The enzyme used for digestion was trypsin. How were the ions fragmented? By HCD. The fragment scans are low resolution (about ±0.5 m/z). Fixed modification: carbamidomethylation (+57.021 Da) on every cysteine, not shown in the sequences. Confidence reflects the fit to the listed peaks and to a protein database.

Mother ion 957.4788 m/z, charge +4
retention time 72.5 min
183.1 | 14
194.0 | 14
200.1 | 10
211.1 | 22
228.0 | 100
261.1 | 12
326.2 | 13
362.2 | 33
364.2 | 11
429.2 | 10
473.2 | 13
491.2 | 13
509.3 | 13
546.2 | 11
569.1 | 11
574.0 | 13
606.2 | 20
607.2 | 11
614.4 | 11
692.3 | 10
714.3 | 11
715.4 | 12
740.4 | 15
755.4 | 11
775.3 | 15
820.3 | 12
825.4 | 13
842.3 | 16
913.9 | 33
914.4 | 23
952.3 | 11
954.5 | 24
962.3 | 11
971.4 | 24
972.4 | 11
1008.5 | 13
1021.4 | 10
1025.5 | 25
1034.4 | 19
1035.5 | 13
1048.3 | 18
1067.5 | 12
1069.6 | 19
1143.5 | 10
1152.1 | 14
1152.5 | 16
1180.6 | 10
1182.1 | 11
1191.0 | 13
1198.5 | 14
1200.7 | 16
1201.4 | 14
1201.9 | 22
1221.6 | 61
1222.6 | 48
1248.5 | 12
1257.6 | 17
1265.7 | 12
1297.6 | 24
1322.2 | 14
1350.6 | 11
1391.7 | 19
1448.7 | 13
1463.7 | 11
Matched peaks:
200.1 → a2
211.1 → b2-NH3
228.0 → b2
261.1 → y2
362.2 → y3
473.2 → y4-NH3
740.4 → y6
913.9 → y16++
954.5 → y8
1025.5 → y9
1152.5 → y20++
1200.7 → y31+++
1201.9 → y21++
1221.6 → y11
1222.6 → y11 isotope
1265.7 → y22++
1297.6 → b11
1322.2 → y23++
1463.7 → y13
Hits:
1) VQVDEDDFVHIQVFESLPHENKPVALTSYQTNK [90%]
Modified residues: none; Calculated monoisotopic mass: 3825.8850 Da; Explained intensity: 46%; Cleavages seen: 13 of 32; Residues the ladder does not order: V1-Q2, V3-H10, F14-L17, P18-E20, N21-K22, P23-V24, L26-T27, S28-Q30, N32-K33